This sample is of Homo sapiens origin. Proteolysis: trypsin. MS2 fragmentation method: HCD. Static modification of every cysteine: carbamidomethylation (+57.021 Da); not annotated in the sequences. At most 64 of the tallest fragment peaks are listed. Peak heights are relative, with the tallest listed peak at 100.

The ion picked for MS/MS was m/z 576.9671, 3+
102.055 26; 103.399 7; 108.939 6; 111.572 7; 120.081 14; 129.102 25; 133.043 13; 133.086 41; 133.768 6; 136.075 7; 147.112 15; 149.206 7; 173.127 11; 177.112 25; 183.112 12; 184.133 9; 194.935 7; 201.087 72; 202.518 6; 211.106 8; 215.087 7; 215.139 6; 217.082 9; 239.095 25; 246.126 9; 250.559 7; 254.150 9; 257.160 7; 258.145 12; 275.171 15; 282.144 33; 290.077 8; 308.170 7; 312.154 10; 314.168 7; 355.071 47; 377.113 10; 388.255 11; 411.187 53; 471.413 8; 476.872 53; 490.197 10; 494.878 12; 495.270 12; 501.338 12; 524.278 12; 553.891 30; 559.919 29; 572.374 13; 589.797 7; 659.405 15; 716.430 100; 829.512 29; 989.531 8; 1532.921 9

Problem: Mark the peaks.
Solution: y7 716.43; b4 411.19; b3 282.14; y8 829.51; imm(E) 102.06; y1-H2O 129.10; y2 275.17; y6 659.41; y1 147.11; y5 572.37; imm(C(cam)) 133.04; a2 183.11; y4 501.34; b5 524.28; y2-NH3 258.15; y9^2 495.27; y3 388.26; internal-LSEC 490.20; internal-SEC 377.11; a3 254.15; b2 211.11; y9 989.53; y2-H2O 257.16; internal-AEL 314.17

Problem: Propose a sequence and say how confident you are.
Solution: {"(-17.03)-QVAELSECIGSALIQK": "99%"}

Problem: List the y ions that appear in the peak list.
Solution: y1, y2, y3, y4, y5, y6, y7, y8 and y9.

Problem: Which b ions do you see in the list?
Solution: b2, b3, b4 and b5.

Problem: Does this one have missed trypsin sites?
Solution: Zero.

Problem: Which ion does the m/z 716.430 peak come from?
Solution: The identity of the m/z 716.430 peak is y7: the last 7 residues (GSALIQK), charge 1+.